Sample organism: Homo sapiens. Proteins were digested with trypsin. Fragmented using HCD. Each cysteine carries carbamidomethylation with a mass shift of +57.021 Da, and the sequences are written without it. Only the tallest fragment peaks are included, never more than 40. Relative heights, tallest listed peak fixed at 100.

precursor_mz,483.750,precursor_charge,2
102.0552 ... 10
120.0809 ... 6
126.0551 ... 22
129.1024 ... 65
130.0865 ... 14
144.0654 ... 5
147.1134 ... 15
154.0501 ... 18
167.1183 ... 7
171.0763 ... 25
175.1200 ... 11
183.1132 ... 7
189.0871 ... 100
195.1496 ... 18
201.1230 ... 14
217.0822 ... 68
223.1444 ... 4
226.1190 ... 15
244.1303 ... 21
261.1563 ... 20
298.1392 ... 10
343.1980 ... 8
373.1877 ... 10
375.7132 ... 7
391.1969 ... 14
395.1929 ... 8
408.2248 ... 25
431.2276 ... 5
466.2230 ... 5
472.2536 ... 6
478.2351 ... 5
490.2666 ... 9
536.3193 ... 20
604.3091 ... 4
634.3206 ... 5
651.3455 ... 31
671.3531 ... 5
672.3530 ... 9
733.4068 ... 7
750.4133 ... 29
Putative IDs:
  SEVDKFNK, very high, 99%
Elemental formula: C42H67N11O15
Theoretical neutral mass: 965.4818 Da
Bonds covered: 6 of 7
From protein: Xanthine dehydrogenase/oxidase (XDH, P47989)
Position in protein: 983-990
Order taken from the database: S1-E2
What each peak is:
102.0552 ... 10 imm E
120.0809 ... 6 imm F
126.0551 ... 22 ?
129.1024 ... 65 y1-H2O
130.0865 ... 14 y1-NH3
144.0654 ... 5 ?
147.1134 ... 15 y1
154.0501 ... 18 ?
167.1183 ... 7 ?
171.0763 ... 25 ?
175.1200 ... 11 ?
183.1132 ... 7 ?
189.0871 ... 100 a2
195.1496 ... 18 ?
201.1230 ... 14 ?
217.0822 ... 68 b2
223.1444 ... 4 ?
226.1190 ... 15 ?
244.1303 ... 21 y2-NH3
261.1563 ... 20 y2
298.1392 ... 10 b3-H2O
343.1980 ... 8 int. VDK
373.1877 ... 10 ?
375.7132 ... 7 y6²⁺
391.1969 ... 14 y3-NH3
395.1929 ... 8 ?
408.2248 ... 25 y3
431.2276 ... 5 y7-H2O²⁺
466.2230 ... 5 ?
472.2536 ... 6 ?
478.2351 ... 5 ?
490.2666 ... 9 int. VDKF
536.3193 ... 20 y4
604.3091 ... 4 ?
634.3206 ... 5 y5-NH3
651.3455 ... 31 y5
671.3531 ... 5 ?
672.3530 ... 9 ?
733.4068 ... 7 ?
750.4133 ... 29 y6